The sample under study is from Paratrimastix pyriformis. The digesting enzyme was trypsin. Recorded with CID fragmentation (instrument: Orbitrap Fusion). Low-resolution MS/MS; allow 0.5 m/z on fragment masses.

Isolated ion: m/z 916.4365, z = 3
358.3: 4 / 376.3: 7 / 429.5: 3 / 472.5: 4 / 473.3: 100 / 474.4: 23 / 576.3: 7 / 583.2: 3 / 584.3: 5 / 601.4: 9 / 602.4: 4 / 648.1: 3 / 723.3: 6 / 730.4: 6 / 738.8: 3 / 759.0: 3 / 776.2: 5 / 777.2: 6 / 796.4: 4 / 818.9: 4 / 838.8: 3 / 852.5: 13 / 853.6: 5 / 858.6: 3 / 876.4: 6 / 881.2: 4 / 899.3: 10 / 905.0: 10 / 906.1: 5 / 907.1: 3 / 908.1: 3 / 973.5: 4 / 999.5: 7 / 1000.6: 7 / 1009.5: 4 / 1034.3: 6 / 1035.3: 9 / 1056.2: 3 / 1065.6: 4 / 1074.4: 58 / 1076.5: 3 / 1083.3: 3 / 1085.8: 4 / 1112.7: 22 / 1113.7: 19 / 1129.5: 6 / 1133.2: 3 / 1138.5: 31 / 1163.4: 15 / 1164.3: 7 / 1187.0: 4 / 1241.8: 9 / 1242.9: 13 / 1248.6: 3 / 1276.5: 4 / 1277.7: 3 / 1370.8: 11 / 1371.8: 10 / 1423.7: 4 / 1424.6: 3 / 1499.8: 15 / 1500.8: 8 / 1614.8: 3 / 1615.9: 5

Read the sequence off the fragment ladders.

With a charge of 3+, the precursor at m/z 916.4365 amounts to 2746.288 Da as a neutral molecule.

In the y series, reading runs from the C-terminus and begins at water plus a proton (19.018):
y1 376.3: +357.3 = K(+229.16)
y2 473.3: +97.0 = P
y3 601.4: +128.1 = Q
y4 730.4: +129.0 = E
y5 858.6: +128.2 = Q
y6 973.5: +114.9 = D
y8 1248.6: +275.1 = possibly C(+57.02) + D, or F + Q, or M(+15.99) + Q (order not shown)
From the final y ion to the whole peptide (MH+): 1498.7 = an open gap

Stepping through the b ions from the N-terminus, beginning from a proton (1.007):
b 576.3: +575.3 = possibly C(+57.02) + W, after taking off the terminal +229.16 (order not shown)
b 852.5: +276.2 = possibly E + F, or E + M(+15.99), or L/I + Y (order not shown)
b 999.5: +147.0 = F
b 1112.7: +113.2 = L/I
b 1241.8: +129.1 = E
b 1370.8: +129.0 = E
b 1499.8: +129.0 = E
b 1614.8: +115.0 = D

From b 1614.8, y 973.5 and the neutral mass: 160.0 = C(+57.02)

Sequence with mass gaps: [575.3 Da][276.2 Da]FLEEEDC[+57.0215]DQEQPK[+229.1629]. Leu and Ile weigh the same, so both are written L.

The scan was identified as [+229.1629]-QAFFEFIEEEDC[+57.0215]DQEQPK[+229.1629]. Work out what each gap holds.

575.3 Da is [+229.1629]-QAF, whose residues add up to 575.327.
276.2 Da is FE, whose residues add up to 276.111.
Total: 2746.284 Da calculated, 2746.288 Da from the precursor.

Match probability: 0.99
Ion assignments: 376.3 -> y1, 473.3 -> y2, 601.4 -> y3, 730.4 -> y4, 858.6 -> y5, 973.5 -> y6, 1248.6 -> y8, 576.3 -> b3, 852.5 -> b5, 999.5 -> b6, 1112.7 -> b7, 1241.8 -> b8, 1370.8 -> b9, 1499.8 -> b10, 1614.8 -> b11, 1009.5 -> b14++, 1074.4 -> b15++, 1138.5 -> b16++, 474.4 -> y2 13C, 602.4 -> y3 13C, 853.6 -> b5 13C, 1113.7 -> b7 13C, 1371.8 -> b9 13C, 1500.8 -> b10 13C